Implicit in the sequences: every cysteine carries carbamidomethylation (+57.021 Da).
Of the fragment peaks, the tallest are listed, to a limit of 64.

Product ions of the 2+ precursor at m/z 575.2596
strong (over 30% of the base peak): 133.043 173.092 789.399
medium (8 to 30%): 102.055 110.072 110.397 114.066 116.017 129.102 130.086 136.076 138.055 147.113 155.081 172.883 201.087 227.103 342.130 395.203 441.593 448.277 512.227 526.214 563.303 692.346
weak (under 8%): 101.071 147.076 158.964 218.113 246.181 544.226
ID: AECPEDTTVK (99%)
Chemical formula: C46H76N12O20S
Calculated mass: 1148.5020 Da
Error: +2.3 ppm
Source protein: BWK3 (Q5VLR6)
Organism: Rattus norvegicus
Measured neutral mass: 1148.505 Da
Cleavage: one end was not made by the enzyme
Assignments:
mz,ion
102.06,immonium E
129.10,y1-H2O+
130.09,y1-NH3+
133.04,immonium C(cam)
147.11,y1+
173.09,a2+
201.09,b2+
246.18,y2+
342.13,internal PED
395.20,y7++
448.28,y4+
544.23,internal PEDTT
563.30,y5+
692.35,y6+
789.40,y7+

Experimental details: The sample was sourced from Rattus norvegicus. The sample: method: nanoLC-MS/MS, data-dependent acquisition, label-free. Protein cleavage by trypsin.